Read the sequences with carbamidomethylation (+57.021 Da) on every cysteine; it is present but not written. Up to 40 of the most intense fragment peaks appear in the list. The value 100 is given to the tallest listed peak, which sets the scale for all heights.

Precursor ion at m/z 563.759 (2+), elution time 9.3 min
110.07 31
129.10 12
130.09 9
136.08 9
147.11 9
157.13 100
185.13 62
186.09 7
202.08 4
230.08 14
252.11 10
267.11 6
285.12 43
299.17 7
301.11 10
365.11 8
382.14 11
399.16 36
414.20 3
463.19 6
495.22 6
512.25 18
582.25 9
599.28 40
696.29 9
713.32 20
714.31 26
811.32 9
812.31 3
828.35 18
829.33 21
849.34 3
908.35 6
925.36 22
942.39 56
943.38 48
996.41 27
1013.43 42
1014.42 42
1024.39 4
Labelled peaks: 285.12: y2 +HE, 399.16: y3 +N, 512.25: y4 +L, 599.28: y5 +S, 713.32: y6 +N, 828.35: y7 +D, 942.39: y8 +N, 1013.43: y9 +A, 185.13: b2 +IA, 299.17: b3 +N, 414.20: b4 +D, 267.11: y2-18, 382.14: y3-17, 495.22: y4-17, 582.25: y5-17, 696.29: y6-17, 811.32: y7-17, 925.36: y8-17, 463.19: y8-17^2, 996.41: y9-17, 157.13: a2, 186.09: int AN, 202.08: int NS, 230.08: int ND, 252.11: int NH, 301.11: int AND, 110.07: immonium H
Proposed peptide: IANDNSLNHE
Match confidence: 0.99
Protein: Aspartate aminotransferase, cytoplasmic (GOT1, P17174) | Taxon: Homo sapiens | Observed mass: 1125.503 Da

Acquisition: Sampled organism(s): Homo sapiens. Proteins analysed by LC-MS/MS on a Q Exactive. Acquired with HCD fragmentation.